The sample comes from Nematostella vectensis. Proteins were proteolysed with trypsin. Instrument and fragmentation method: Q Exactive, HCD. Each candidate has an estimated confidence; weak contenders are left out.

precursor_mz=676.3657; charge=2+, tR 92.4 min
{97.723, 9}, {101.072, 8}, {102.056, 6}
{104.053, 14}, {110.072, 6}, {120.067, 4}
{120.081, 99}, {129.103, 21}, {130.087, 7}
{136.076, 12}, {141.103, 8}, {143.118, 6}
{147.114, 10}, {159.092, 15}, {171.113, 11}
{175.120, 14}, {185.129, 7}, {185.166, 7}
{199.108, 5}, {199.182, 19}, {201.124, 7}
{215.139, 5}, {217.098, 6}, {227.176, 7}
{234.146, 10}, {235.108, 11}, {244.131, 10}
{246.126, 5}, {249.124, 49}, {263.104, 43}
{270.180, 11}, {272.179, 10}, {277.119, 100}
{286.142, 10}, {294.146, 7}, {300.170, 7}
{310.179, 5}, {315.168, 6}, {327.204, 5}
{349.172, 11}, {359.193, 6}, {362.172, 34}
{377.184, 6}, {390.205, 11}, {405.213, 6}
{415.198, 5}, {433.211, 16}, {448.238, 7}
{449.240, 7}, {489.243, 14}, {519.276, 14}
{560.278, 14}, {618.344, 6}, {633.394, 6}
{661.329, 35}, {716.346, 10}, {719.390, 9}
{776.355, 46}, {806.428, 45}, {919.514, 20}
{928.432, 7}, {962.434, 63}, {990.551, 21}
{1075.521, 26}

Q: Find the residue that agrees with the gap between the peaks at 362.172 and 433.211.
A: The gap amounts to 71.039; the matching residue is alanine (A) at residue mass 71.037.

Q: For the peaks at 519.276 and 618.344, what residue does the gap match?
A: Peak-to-peak difference 99.068; matches valine (V), residue mass 99.068.

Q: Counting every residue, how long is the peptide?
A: A total of 13 residues.

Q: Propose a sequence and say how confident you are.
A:
1. FDVAISTVAVDSK | 99%

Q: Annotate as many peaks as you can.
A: imm. F at 120.081 | y1-H2O at 129.103 | y1-NH3 at 130.087 | y1 at 147.114 | y2 at 234.146 | a2 at 235.108 | b2 at 263.104 | int(VAV) at 270.180 | int(DVA) at 286.142 | y3 at 349.172 | int(STVA) at 359.193 | b3 at 362.172 | a4 at 405.213 | b4-H2O at 415.198 | b4 at 433.211 | y4 at 448.238 | y5 at 519.276 | y6 at 618.344 | y7 at 719.390 | y8 at 806.428 | y9 at 919.514 | y10 at 990.551

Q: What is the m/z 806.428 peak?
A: m/z 806.428 is identified as y8, representing the last 8 residues (STVAVDSK), charge 1+.